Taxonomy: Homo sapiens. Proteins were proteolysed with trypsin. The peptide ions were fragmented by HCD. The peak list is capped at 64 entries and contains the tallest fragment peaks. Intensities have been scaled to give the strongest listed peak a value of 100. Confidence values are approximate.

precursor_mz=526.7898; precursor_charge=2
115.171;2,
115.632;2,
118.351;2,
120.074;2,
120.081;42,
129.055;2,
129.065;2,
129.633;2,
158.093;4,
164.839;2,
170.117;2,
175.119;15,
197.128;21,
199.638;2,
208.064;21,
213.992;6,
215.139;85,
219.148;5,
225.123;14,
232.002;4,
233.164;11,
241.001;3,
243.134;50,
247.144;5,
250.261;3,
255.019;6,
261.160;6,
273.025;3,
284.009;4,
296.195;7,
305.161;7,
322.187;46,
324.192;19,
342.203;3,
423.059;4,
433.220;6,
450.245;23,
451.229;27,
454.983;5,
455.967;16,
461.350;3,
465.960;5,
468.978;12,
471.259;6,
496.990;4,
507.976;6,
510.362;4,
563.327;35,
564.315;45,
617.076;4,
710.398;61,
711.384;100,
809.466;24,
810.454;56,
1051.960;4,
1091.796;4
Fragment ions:
immonium F 120.081
y1-NH3 158.093
y1 175.119
a2 215.139
internal-VF-CO 219.148
b2-H2O 225.123
internal-FL-CO 233.164
b2 243.134
internal-VF 247.144
internal-FL 261.160
y2-NH3 305.161
y2 322.187
b3-H2O 324.192
b3 342.203
y3-H2O 433.220
y3 451.229
b4-H2O 471.259
y4 564.315
y5 711.384
y6 810.454
Leading candidate: ELVFLQ[Deamidated]FR
Assignment confidence: 99%
Close rivals: nothing close
Molecular formula: C51H77N11O13 | Mass error: -4.9 ppm | Bonds covered: 6 of 7 | Species: Homo sapiens | Measured neutral mass: 1051.565 Da